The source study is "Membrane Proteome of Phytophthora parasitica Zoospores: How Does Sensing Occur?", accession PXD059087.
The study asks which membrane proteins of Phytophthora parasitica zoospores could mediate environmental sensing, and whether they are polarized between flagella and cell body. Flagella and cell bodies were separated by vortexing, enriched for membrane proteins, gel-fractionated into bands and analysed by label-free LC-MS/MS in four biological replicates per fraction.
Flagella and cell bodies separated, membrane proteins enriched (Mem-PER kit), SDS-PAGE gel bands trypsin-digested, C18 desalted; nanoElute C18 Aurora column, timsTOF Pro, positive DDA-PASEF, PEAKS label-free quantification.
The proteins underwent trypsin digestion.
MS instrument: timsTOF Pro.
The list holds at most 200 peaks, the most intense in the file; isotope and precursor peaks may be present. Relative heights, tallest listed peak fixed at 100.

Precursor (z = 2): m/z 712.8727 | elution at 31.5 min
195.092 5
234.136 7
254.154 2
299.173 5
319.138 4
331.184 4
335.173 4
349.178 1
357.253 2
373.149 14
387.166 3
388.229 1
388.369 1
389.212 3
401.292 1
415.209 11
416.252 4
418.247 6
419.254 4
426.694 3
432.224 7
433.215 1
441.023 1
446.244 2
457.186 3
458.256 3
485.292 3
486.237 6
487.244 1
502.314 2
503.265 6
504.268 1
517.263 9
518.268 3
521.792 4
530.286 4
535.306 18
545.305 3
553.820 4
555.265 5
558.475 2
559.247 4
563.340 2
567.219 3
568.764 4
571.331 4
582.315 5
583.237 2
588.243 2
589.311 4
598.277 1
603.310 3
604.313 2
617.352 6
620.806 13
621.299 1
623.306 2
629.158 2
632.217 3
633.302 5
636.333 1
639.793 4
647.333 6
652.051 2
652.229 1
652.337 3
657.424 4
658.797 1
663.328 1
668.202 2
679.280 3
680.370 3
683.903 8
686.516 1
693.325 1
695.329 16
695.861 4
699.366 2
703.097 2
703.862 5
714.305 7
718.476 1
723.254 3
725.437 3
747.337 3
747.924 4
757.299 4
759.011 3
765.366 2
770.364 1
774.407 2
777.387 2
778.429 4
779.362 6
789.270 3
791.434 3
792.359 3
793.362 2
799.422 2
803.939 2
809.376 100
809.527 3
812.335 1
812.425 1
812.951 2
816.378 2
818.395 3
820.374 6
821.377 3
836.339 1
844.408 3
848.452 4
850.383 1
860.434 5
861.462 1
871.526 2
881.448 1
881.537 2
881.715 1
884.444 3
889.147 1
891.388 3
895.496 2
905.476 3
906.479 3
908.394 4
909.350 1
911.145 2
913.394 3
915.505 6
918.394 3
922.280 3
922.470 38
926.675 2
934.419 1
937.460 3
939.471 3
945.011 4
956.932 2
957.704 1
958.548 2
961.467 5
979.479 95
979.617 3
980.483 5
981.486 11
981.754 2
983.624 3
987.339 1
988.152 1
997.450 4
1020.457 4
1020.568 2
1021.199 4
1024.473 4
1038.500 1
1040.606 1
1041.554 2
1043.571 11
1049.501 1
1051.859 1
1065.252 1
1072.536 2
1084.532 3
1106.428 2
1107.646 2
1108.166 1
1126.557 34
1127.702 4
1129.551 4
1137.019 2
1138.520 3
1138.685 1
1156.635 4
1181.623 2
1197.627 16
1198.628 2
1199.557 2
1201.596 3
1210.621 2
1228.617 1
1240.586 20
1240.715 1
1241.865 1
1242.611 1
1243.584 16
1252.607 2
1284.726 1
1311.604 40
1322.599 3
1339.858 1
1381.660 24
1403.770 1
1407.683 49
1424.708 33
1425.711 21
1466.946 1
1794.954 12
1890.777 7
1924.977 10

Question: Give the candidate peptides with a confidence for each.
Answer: IANFGINC(cam)FVNR (90%)

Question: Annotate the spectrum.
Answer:
y3 388.23
y4 535.31
y5 695.33
y6 809.38
y7 922.47
y8 979.48
y9 1126.56
y10 1240.59
y10++ 620.81
y11 1311.60
b3 299.17
b4 446.24
b5 503.27
y6-NH3 792.36
y9-NH3++ 555.27
b5-NH3 486.24
b9-NH3 1020.46
a4 418.25
prec-H2O++ 703.86
int. NFGI 432.22
b5-NH3 iso1 487.24
b5 iso1 504.27
y6-NH3 iso1 793.36
y8 iso1 980.48

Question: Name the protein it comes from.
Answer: CCT-beta (L915_03037, W2HFA9), residues 295 to 306; it is shared, with other genes numbering 3.

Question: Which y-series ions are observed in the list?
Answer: y3, y4, y5, y6, y7, y8, y9, y10 and y11.

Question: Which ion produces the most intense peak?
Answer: At m/z 809.376 the ion is y6, which denotes the last 6 residues (NCFVNR), charge 1+.

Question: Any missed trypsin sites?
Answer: It has none.